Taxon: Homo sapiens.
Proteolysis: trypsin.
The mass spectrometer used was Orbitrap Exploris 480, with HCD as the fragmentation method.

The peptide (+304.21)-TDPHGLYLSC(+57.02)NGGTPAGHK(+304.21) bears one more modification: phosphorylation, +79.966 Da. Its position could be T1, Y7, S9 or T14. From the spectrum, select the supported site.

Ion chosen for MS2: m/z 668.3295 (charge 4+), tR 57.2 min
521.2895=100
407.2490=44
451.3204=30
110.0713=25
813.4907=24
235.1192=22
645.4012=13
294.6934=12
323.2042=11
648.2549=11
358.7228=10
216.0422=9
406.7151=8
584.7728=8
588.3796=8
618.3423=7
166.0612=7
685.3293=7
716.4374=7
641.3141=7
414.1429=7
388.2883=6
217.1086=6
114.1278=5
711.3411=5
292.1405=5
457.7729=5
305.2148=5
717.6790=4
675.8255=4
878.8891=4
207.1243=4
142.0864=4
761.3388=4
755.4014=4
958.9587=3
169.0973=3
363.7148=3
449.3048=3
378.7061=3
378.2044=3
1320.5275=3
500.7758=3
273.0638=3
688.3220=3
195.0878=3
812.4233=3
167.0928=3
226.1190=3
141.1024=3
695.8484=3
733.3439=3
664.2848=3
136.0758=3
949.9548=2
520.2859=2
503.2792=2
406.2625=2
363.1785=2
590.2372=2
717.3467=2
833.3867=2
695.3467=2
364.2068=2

The signal assigned to b7²⁺ at 584.7728, b8²⁺ at 641.3141 and y11²⁺ at 695.3467 is compatible with Y7 and not with S9. The site that agrees with b5²⁺ at 406.7151, b2 at 521.2895 and b3 at 618.3423 is Y7 and not T1. Judged by y6²⁺ at 457.7729, b7²⁺ at 584.7728 and b8²⁺ at 641.3141, the fit is to Y7 and not to T14. site: Y7 | peptide: (+304.21)-TDPHGLY(+79.97)LSC(+57.02)NGGTPAGHK(+304.21).

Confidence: 99%
Identified fragments: 110.0713 -> imm(H), 136.0758 -> imm(Y), 141.1024 -> internal PA-CO, 167.0928 -> internal HG-CO, 169.0973 -> internal PA, 195.0878 -> internal HG, 207.1243 -> internal PH-CO, 216.0422 -> imm(Y(ph)), 226.1190 -> internal PAG, 235.1192 -> internal PH, 292.1405 -> internal PHG, 294.6934 -> y2²⁺, 305.2148 -> intact tag, 323.2042 -> y3²⁺, 358.7228 -> y4²⁺, 363.1785 -> internal PAGH, 378.2044 -> b4²⁺, 406.2625 -> b1, 406.7151 -> b5²⁺, 407.2490 -> y5²⁺, 414.1429 -> internal GLY(+79.97), 451.3204 -> y1, 457.7729 -> y6²⁺, 503.2792 -> b2-H2O, 521.2895 -> b2, 584.7728 -> b7²⁺, 588.3796 -> y2, 618.3423 -> b3, 641.3141 -> b8²⁺, 645.4012 -> y3, 648.2549 -> internal PHGLY(+79.97), 675.8255 -> b9-H2O²⁺, 695.3467 -> y11²⁺, 695.8484 -> y11²⁺ 13C, 716.4374 -> y4, 717.3467 -> y17³⁺, 717.6790 -> y17³⁺ 13C, 755.4014 -> b4, 761.3388 -> internal PHGLY(+79.97)L, 812.4233 -> b5, 813.4907 -> y5, 878.8891 -> b13²⁺